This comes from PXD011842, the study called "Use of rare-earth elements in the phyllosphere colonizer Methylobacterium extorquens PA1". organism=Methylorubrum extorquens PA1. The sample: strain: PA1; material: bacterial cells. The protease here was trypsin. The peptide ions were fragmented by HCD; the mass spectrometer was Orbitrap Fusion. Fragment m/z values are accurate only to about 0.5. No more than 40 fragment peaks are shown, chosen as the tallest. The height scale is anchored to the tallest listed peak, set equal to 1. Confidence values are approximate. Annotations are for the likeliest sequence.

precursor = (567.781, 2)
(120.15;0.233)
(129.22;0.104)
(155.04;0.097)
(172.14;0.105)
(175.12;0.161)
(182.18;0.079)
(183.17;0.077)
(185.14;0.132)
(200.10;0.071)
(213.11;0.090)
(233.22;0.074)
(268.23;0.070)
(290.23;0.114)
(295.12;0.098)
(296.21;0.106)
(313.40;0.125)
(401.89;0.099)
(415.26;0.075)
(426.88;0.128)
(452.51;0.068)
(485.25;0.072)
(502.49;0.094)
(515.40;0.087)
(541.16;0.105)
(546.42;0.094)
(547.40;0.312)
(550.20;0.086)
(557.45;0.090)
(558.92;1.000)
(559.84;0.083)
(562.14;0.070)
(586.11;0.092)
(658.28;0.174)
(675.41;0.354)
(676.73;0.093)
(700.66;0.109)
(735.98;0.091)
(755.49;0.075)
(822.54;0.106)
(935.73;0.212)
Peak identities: y1 +R at 175.12, y2 +D at 290.23, y4 +QE at 547.40, y5 +Q at 675.41, y6 +F at 822.54, y7 +L at 935.73, b2 +QA at 200.10, b3 +L at 313.40, b2-H2O at 182.18, b3-NH3 at 296.21, a2 at 172.14, precursor-H2O++ at 558.92, immonium F at 120.15
Top hit: QALFQQEDR
ID confidence: 99%
PTMs: none
Chemical formula: C48H75N15O17
Calculated mass: 1133.5465 Da
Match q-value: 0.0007
Observed mass: 1133.547 Da